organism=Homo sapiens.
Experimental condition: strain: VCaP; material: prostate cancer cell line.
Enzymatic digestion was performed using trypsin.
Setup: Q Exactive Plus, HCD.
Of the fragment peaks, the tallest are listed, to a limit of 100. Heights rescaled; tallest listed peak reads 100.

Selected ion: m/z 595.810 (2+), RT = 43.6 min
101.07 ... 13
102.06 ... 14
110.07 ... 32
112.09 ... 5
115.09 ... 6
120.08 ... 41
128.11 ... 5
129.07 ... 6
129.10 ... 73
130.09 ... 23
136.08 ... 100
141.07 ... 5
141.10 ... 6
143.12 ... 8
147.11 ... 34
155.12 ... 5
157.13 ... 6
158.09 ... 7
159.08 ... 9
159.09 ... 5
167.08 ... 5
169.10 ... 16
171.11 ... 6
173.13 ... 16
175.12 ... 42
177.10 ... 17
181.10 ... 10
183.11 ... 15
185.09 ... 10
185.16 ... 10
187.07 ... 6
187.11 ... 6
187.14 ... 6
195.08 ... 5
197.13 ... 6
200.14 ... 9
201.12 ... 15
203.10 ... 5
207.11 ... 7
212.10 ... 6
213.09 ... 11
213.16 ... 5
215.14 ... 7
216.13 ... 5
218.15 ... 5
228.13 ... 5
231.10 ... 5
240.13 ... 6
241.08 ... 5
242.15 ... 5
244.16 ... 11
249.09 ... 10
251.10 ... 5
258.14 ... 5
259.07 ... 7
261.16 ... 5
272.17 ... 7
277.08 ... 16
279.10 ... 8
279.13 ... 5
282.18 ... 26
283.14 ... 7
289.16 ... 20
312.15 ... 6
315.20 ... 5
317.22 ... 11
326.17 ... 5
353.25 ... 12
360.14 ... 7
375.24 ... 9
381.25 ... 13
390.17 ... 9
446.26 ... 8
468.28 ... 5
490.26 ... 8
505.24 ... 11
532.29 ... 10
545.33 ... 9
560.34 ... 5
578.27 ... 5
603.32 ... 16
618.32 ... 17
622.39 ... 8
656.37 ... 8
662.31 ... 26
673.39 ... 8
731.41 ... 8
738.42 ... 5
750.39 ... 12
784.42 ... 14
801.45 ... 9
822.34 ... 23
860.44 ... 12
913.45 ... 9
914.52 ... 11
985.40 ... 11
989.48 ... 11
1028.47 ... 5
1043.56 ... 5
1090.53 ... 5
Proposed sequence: M(ox)ELQQVEGLK (very high)
Modifications: oxidation on M1
Intensity explained: 25%
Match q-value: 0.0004
Protein's organism: Homo sapiens
Marked peaks: {"y1": 147.11, "y3": 317.22, "y4": 446.26, "y5": 545.33, "y6": 673.39, "y7": 801.45, "y8": 914.52, "y9": 1043.56, "b2": 277.08, "b3": 390.17, "y1-18": 129.10, "y1-17": 130.09, "y6-17": 656.37, "y7-17": 784.42, "b2-64": 213.09, "b2-18": 259.07, "b3-64": 326.17, "a2": 249.09, "Q immonium": 101.07, "E immonium": 102.06}